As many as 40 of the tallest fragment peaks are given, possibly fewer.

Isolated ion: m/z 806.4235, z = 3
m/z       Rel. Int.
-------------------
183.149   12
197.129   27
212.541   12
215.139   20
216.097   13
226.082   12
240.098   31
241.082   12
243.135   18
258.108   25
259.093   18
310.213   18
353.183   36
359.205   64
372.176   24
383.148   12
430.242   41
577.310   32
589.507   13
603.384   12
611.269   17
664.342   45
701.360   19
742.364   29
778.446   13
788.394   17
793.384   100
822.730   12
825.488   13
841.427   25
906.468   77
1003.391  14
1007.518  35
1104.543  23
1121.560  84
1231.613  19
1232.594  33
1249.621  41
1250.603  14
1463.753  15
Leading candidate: EQLEEIVLTLQNTLESFAPSR - 0.99
Mods: none | Molecular formula: C106H173N27O37 | Precursor mass error: +0.0 ppm | Intensity explained: 82% | Taxon: Saccharomyces cerevisiae | Order taken from the database: E1-Q2, L3-I6, T9-L10, P19-R21
Fragment annotation:
m/z 793.384: y7
m/z 1121.560: y10
m/z 906.468: y8
m/z 359.205: y3
m/z 664.342: y6
m/z 430.242: y4
m/z 1249.621: y11
m/z 353.183: b3-H2O
m/z 1007.518: y9
m/z 1232.594: y11-NH3
m/z 577.310: y5
m/z 240.098: b2-H2O
m/z 742.364: b6
m/z 197.129: int(LT-H2O)
m/z 258.108: b2
m/z 841.427: b7
m/z 372.176: int(LEE)
m/z 1104.543: y10-NH3
m/z 215.139: int(LT)
m/z 1231.613: y11-H2O
m/z 243.135: int(LE)
m/z 259.093: int(EE)
m/z 611.269: b5-H2O
m/z 1463.753: y13
m/z 216.097: int(NT)
m/z 241.082: b2-NH3

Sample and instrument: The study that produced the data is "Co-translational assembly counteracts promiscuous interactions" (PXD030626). The sample originates from Saccharomyces cerevisiae. Sample details: material: affinity pull-down eluate. Protease: trypsin. These spectra were measured on Orbitrap Fusion Lumos. Charge deconvolution was applied to those fragments whose charge was readable.